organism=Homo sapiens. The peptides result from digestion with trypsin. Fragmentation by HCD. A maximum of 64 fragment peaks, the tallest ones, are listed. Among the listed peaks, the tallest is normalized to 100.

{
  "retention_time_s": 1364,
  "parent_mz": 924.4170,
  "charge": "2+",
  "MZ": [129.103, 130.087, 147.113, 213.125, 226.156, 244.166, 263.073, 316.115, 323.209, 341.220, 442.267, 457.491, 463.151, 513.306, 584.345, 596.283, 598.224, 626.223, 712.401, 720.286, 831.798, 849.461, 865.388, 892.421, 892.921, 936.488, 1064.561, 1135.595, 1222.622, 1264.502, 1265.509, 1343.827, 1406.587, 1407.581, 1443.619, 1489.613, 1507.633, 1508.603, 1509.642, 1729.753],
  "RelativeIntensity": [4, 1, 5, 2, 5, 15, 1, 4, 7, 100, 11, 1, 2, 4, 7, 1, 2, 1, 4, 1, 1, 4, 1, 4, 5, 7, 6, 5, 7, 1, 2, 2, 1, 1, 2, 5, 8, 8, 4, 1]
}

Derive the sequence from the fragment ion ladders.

Precursor neutral mass is 1846.819 Da (m/z 924.4170, charge state 2+).

Here is the y series, read from the C-terminus and starting from water plus a proton (19.018):
y1 147.113: +128.095 = K
y2 244.166: +97.053 = P
y3 341.220: +97.054 = P
y4 442.267: +101.047 = T
y5 513.306: +71.039 = A
y6 584.345: +71.039 = A
y7 712.401: +128.056 = Q
y8 849.461: +137.060 = H
y9 936.488: +87.027 = S
y10 1064.561: +128.073 = Q
y11 1135.595: +71.034 = A
y12 1222.622: +87.027 = S
Step from the last y ion to MH+: 625.20 = a gap of unknown composition

The b ions, taken from the N-terminus, build up from a proton (1.007):
b(n) 316.115: +315.108 = perhaps E + W (order unknown)
b(n) 463.151: +147.036 = M(+15.99)
b(n) 626.223: +163.072 = Y
b(n) 1264.502: +638.279 = a gap of unknown composition
b(n) 1406.587: +142.085 = tentatively A + A
b(n) 1507.633: +101.046 = T
MH+ minus water minus the last b ion: 322.18 = a gap of unknown composition

These singly charged ions give only part of the sequence: <gap 315.108>M(ox)YSAQSHQAATPPK.

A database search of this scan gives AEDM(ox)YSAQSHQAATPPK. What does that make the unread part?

AED accounts for the 315.108 gap (calc. 315.107).
The whole peptide comes to 1846.816 Da, against 1846.819 measured.

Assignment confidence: 0.99
Assigned peaks: 129.103 is y(1)-H2O; 130.087 is y(1)-NH3; 147.113 is y(1); 226.156 is y(2)-H2O; 244.166 is y(2); 263.073 is internal-DM(ox); 316.115 is b(3); 323.209 is y(3)-H2O; 341.220 is y(3); 442.267 is y(4); 463.151 is b(4); 513.306 is y(5); 584.345 is y(6); 598.224 is a(5); 626.223 is b(5); 712.401 is y(7); 720.286 is b(7)-CH4SO; 849.461 is y(8); 892.421 is precursor-CH4SO^2+; 892.921 is precursor-CH4SO^2+ isotope; 936.488 is y(9); 1064.561 is y(10); 1135.595 is y(11); 1222.622 is y(12); 1264.502 is b(11); 1265.509 is b(11) isotope; 1406.587 is b(13); 1407.581 is b(13) isotope; 1443.619 is b(14)-CH4SO; 1489.613 is b(14)-H2O; 1507.633 is b(14)